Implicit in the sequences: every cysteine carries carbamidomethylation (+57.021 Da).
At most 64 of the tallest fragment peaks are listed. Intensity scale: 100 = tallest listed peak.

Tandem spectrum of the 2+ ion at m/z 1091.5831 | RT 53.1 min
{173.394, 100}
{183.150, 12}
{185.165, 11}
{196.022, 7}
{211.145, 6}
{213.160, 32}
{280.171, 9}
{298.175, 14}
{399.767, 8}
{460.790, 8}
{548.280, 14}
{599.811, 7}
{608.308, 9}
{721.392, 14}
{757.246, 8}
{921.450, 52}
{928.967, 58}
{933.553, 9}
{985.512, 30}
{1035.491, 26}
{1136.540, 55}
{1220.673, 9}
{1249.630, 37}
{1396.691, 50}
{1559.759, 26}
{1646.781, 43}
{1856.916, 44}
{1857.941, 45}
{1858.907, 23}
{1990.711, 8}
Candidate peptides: {"LVLPISYFITNPFENWTK": "very high"}
Mods: none
Chemical formula: C107H156N22O27
Monoisotopic mass: 2181.1510 Da
Explained intensity: 70%
Bond coverage: 10 of 17
Species: Ferrimicrobium acidiphilum
Precursor neutral mass: 2181.152 Da
Explained peaks:
{173.394, 100} (unassigned)
{183.150, 12} (internal LP-CO)
{185.165, 11} (a(2))
{196.022, 7} (unassigned)
{211.145, 6} (internal LP)
{213.160, 32} (b(2))
{280.171, 9} (unassigned)
{298.175, 14} (internal PIS)
{399.767, 8} (unassigned)
{460.790, 8} (unassigned)
{548.280, 14} (y(4))
{599.811, 7} (unassigned)
{608.308, 9} (internal PISYF)
{721.392, 14} (internal PISYFI)
{757.246, 8} (unassigned)
{921.450, 52} (y(7))
{928.967, 58} (y(15) 2+)
{933.553, 9} (b(8))
{985.512, 30} (y(16) 2+)
{1035.491, 26} (y(8))
{1136.540, 55} (y(9))
{1220.673, 9} (unassigned)
{1249.630, 37} (y(10))
{1396.691, 50} (y(11))
{1559.759, 26} (y(12))
{1646.781, 43} (y(13))
{1856.916, 44} (y(15))
{1857.941, 45} (unassigned)
{1858.907, 23} (unassigned)
{1990.711, 8} (unassigned)

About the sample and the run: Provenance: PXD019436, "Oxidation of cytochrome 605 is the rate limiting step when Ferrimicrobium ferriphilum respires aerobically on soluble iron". This one is from Ferrimicrobium acidiphilum DSM 19497. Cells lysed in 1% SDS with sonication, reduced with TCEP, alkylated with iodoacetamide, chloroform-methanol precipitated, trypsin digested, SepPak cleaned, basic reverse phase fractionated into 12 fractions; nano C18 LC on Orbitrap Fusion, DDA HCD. Experimental condition: run type: fraction series; strain: DSM 19497; material: cells; fraction: basic reverse phase fraction 11. Digestion of the proteins employed trypsin. The peptide ions were fragmented by HCD; the mass spectrometer was Orbitrap Fusion.